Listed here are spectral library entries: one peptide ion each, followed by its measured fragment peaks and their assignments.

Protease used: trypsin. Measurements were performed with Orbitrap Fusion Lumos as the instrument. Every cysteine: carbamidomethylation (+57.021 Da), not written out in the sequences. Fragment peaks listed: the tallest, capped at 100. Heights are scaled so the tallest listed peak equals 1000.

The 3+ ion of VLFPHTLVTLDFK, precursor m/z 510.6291
129.032 | 15
129.103 | 159 y1-H2O
130.086 | 82 y1-NH3
136.076 | 56
143.118 | 42
147.113 | 207 y1
154.894 | 14
156.077 | 20
157.134 | 23
159.092 | 29
162.104 | 13
166.061 | 76
173.129 | 20 internal-VT-CO
175.119 | 61
178.245 | 22
183.150 | 35
185.165 | 656 a2
187.144 | 42 internal-TL-CO
197.128 | 20 internal-TL-H2O
199.180 | 21
201.123 | 38 internal-VT
207.125 | 68 internal-PH-CO
211.122 | 19
211.257 | 16
213.160 | 191 b2
215.139 | 85 internal-TL
217.135 | 72 internal-FP-CO
221.104 | 28 internal-HT-H2O
233.165 | 101
235.119 | 459 internal-PH
239.115 | 110 internal-HT
245.128 | 51 internal-FP
249.125 | 23
253.130 | 44
261.163 | 33
263.102 | 28 internal-DF
270.183 | 25
276.170 | 60 y2-H2O
290.161 | 21
294.182 | 728 y2
296.199 | 22
308.169 | 26
312.156 | 27 internal-TLD-H2O
314.208 | 35 internal-TLV
321.159 | 21
330.167 | 63 internal-TLD
333.190 | 25
336.168 | 58 internal-PHT
352.197 | 26 internal-HTL
364.177 | 38
382.189 | 63
401.468 | 21
409.209 | 131 y3
429.237 | 43
431.240 | 46
449.253 | 42
451.265 | 67 internal-HTLV
500.283 | 27
522.290 | 51 y4
534.310 | 27
548.316 | 93 internal-PHTLV
596.317 | 69
605.324 | 49 y5-H2O
610.299 | 30
623.337 | 241 y5
638.327 | 83
643.367 | 43
649.363 | 28 internal-PHTLVT
650.358 | 54 y11-H2O²⁺
659.864 | 29
695.375 | 48 b6
722.407 | 190 y6
734.405 | 33
751.413 | 64
762.414 | 155
763.433 | 40
776.390 | 41
778.421 | 35
780.422 | 177
835.487 | 292 y7
857.415 | 29
859.465 | 91
877.469 | 98
878.487 | 52
918.527 | 162 y8-H2O
921.515 | 72
936.534 | 726 y8
946.533 | 45
1006.530 | 54
1024.539 | 147
1055.597 | 752 y9-H2O
1073.592 | 1000 y9
1083.592 | 88
1152.637 | 441 y10-H2O
1170.643 | 515 y10
Match confidence: high